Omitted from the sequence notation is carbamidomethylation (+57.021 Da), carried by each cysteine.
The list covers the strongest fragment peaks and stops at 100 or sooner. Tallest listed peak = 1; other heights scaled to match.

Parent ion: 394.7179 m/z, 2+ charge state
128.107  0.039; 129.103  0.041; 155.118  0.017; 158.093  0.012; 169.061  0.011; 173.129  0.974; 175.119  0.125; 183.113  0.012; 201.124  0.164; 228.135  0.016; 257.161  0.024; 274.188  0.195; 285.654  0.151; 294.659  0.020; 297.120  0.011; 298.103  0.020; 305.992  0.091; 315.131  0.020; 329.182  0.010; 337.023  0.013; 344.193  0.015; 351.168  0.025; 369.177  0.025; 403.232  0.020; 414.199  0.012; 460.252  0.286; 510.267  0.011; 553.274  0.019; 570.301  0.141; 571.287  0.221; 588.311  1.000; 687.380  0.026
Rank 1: TVQGEVR
Match confidence: 0.99
Not ruled out: none found
Modifications: none; Calculated mass: 787.4188 Da; Bond coverage: 6 of 6; Protein's organism: Homo sapiens; Neutral mass: 787.421 Da
Matched peaks: y_1 +R 175.119 | y_2 +V 274.188 | y_3 +E 403.232 | y_4 +G 460.252 | y_5 +Q 588.311 | y_5 2+ 294.659 | y_6 +V 687.380 | y_6 2+ 344.193 | b_2 +TV 201.124 | b_3 +Q 329.182 | y_1-NH3 158.093 | y_2-NH3 257.161 | y_5-H2O 570.301 | y_5-NH3 571.287 | y_5-H2O 2+ 285.654 | b_2-H2O 183.113 | b_4-NH3 369.177 | a_2 173.129 | internal-VQ 228.135 | internal-QGE-H2O 297.120 | internal-QGE 315.131 | internal-VQGE 414.199

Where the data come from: The sample analysed here came from Homo sapiens. Fragmentation by HCD.